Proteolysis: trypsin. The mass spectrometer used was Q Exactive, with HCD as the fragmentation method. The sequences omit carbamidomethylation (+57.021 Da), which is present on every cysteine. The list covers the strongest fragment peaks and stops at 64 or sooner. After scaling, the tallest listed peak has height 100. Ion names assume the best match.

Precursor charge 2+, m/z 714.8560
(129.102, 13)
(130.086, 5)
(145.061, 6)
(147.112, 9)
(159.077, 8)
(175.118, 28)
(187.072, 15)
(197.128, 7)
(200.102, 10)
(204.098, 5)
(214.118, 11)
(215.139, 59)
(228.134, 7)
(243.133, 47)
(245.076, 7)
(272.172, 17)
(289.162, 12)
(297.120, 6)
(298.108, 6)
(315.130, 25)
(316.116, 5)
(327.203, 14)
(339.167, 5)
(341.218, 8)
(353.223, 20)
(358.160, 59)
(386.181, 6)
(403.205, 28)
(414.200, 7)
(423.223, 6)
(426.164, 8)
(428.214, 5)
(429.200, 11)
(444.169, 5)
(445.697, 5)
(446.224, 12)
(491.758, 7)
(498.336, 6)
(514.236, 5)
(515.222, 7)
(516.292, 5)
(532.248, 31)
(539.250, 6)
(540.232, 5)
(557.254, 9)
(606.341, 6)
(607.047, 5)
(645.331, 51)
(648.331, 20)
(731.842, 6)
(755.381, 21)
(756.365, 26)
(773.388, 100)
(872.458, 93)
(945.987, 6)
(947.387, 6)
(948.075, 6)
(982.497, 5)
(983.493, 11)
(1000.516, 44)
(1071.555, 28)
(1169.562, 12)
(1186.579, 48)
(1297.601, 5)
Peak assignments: 773.388 -> y6, 872.458 -> y7, 215.139 -> a2, 358.160 -> b3, 645.331 -> y5, 1186.579 -> y10, 243.133 -> b2, 1000.516 -> y8, 532.248 -> y4, 403.205 -> y3, 1071.555 -> y9, 175.118 -> y1, 756.365 -> y6-NH3, 315.130 -> internal-DAQ, 755.381 -> y6-H2O, 187.072 -> internal-DA, 1169.562 -> y10-NH3, 289.162 -> y2, 983.493 -> y8-NH3, 429.200 -> b4, 200.102 -> internal-AQ, 557.254 -> b5, 159.077 -> internal-DA-CO, 341.218 -> internal-VQL, 414.200 -> internal-DAQV, 245.076 -> internal-ED, 228.134 -> internal-QV, 491.758 -> y8-H2O 2+, 515.222 -> y4-NH3, 386.181 -> y3-NH3, 539.250 -> b5-H2O, 514.236 -> y4-H2O, 1297.601 -> y11-H2O, 540.232 -> b5-NH3, 316.116 -> internal-EDA, 444.169 -> internal-EDAQ, 982.497 -> y8-H2O
Top candidate: LEDAQVQLENNR - high, 99%
Calculated monoisotopic mass: 1427.7005 Da
Precursor mass error: -2.1 ppm
Share of listed intensity explained: 79%
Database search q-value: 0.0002
Neutral mass: 1427.697 Da